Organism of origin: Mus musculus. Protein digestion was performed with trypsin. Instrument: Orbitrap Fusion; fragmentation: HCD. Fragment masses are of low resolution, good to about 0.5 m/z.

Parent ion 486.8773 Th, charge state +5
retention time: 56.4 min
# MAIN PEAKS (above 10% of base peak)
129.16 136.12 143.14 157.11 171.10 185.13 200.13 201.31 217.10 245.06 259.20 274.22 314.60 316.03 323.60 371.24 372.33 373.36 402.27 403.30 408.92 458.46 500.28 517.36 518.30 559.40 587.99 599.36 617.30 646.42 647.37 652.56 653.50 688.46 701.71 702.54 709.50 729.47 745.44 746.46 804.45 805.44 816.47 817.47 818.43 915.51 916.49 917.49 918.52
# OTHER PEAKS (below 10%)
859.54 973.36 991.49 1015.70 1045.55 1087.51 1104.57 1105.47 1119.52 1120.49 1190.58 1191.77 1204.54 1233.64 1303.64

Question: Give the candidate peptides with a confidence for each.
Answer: IAKESQFLKEELVVAVEDVRK - 99%

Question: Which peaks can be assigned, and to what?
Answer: 129.16 y1-H2O | 157.11 a2 or b3++ | 185.13 b2 | 259.20 y4++ | 323.60 y5++ | 373.36 y6++ | 402.27 y3 | 403.30 y3 M+1 | 408.92 y7++ | 458.46 y8++ | 500.28 y4-NH3 | 517.36 y4 | 587.99 b10++ | 646.42 y5 | 647.37 y5 M+1 | 652.56 b11++ | 745.44 y6 | 746.46 y6 M+1 | 804.45 b7 | 805.44 b7 M+1 | 816.47 y7 | 817.47 y7 M+1 | 915.51 y8 | 916.49 y8 M+1 | 917.49 b8 | 918.52 b8 M+1 | 1045.55 b9 | 1303.64 b11

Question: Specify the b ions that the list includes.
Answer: b2, b7, b8, b9, b10 and b11.